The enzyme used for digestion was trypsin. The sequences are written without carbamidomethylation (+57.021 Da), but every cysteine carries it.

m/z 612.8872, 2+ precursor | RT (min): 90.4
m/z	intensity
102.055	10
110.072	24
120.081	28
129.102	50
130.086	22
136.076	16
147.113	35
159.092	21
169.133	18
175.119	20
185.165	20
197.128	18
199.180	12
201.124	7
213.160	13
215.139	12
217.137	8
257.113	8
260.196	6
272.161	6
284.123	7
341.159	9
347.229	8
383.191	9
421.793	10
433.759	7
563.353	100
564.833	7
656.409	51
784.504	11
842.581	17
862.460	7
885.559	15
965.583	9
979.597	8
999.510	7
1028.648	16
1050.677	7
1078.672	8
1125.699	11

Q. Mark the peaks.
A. y1-H2O at 129.10; y1-NH3 at 130.09; y1 at 147.11; a2 at 169.13; b2 at 197.13; internal-LS at 201.12; y2 at 260.20; internal-PAD at 284.12; y3 at 347.23; b4 at 383.19; y7^2 at 421.79; y10^2 at 563.35; y7 at 842.58; b9 at 965.58; y9 at 1028.65; b10 at 1078.67; y10 at 1125.70

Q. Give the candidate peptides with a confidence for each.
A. VPADIRILSIK, firm, 99%

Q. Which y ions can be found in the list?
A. y1, y2, y3, y7, y9 and y10.

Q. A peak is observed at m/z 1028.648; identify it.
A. The ion at m/z 1028.648 is y9, corresponding to the last 9 residues (ADIRILSIK), charge 1+.

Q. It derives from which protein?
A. Sarcoplasmic/endoplasmic reticulum calcium ATPase 1 (Atp2a1, Q8R429), residues 159 to 169.

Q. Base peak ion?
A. The ion at m/z 563.353 is y10^2, corresponding to the last 10 residues (PADIRILSIK), charge 2+.